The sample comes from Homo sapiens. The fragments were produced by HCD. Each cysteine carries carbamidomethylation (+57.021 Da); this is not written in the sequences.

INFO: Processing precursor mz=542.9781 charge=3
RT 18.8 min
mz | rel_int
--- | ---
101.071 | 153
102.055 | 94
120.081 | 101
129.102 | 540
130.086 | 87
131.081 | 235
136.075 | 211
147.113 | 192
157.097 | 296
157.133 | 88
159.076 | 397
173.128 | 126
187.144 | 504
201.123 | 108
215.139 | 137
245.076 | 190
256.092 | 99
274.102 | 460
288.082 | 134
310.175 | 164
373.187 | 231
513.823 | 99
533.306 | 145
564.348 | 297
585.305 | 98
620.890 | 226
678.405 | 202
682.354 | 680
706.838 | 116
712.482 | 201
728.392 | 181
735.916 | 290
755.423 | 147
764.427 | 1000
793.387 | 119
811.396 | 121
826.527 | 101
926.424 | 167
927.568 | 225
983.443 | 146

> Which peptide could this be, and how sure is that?
  VGDDLTVTNPKRIAK, 99%

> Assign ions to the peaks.
764.427 [y14++]; 129.102 [a2]; 187.144 [internal LT-CO]; 564.348 [y10++]; 157.097 [b2]; 735.916 [y13++]; 620.890 [y11++]; 927.568 [y8]; 678.405 [y12++]; 712.482 [y6]; 147.113 [y1]; 755.423 [y14-H2O++]; 215.139 [internal LT]; 288.082 [internal GDD]; 201.123 [y2-NH3]; 826.527 [y7]; 513.823 [y9++]; 130.086 [y1-NH3]

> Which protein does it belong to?
Alpha-enolase (ENO1, P06733), residues 316 to 330.

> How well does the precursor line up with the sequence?
The error is +1.5 ppm, given a calculated m/z of 542.9773.

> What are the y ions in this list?
y1, y6, y7, y8, y9, y10, y11, y12, y13 and y14.

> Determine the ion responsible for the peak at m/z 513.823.
The peak at m/z 513.823 is assigned to y9++, which represents the last 9 residues (VTNPKRIAK), charge 2+.